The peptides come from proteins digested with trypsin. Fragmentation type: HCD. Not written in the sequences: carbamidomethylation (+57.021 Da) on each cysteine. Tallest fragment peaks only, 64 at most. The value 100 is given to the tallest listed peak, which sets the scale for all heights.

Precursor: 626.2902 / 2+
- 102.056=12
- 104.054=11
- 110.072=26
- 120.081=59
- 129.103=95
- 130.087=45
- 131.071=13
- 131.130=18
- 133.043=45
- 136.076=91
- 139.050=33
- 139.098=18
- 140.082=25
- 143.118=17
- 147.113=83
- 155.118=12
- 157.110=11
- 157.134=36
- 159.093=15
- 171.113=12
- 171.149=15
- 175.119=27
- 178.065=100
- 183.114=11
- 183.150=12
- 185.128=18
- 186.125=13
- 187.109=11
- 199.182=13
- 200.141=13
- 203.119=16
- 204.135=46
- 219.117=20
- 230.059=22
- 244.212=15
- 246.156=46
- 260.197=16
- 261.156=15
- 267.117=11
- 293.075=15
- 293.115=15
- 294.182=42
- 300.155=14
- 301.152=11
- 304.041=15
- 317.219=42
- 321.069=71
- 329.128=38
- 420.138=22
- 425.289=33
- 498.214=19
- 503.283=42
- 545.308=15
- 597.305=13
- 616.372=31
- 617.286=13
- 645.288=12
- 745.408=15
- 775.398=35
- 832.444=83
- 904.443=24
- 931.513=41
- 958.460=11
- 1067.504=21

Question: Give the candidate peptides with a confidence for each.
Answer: CCVSELGELGK (99%)

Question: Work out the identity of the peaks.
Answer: 129.103 = y1-H2O, 832.444 = y8, 147.113 = y1, 321.069 = b2, 204.135 = y2, 130.087 = y1-NH3, 133.043 = a1, 503.283 = y5, 317.219 = y3, 931.513 = y9, 616.372 = y6, 420.138 = b3, 745.408 = y7, 293.075 = a2, 300.155 = int(ELG), 186.125 = y2-H2O, 617.286 = prec-H2O²⁺, 102.056 = immonium E, 187.109 = y2-NH3

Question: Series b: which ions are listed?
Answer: b2 and b3.

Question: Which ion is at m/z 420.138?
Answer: The signal at m/z 420.138 is annotated b3: the first 3 residues (CCV), charge 1+.

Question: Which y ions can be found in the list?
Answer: y1, y2, y3, y5, y6, y7, y8 and y9.

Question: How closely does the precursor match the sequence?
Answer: By calculation the m/z is 626.2890, which means an error of +1.9 ppm.